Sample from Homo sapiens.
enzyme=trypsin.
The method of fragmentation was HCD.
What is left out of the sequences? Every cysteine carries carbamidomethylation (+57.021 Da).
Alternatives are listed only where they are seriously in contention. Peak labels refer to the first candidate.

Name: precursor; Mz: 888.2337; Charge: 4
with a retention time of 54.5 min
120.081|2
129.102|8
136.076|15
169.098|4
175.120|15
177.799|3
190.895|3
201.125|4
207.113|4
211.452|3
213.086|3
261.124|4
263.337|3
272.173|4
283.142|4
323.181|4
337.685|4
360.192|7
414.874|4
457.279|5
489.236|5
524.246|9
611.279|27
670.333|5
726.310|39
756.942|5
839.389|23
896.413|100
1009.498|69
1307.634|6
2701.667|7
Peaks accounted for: y1 at 175.120, y4 at 524.246, y5 at 611.279, y6 at 726.310, y7 at 839.389, y8 at 896.413, y9 at 1009.498, int SI at 201.125, int YP at 261.124, int PYV at 360.192, int PYVE at 489.236, Y immonium at 136.076
ID: VKVEHVVSVLEKKYPYVEVNSILGIDSAYDR at M+1
Confidence: 0.60
Lower-ranked matches: something else (0.40)
Observed mass: 3548.906 Da (M+1 peak)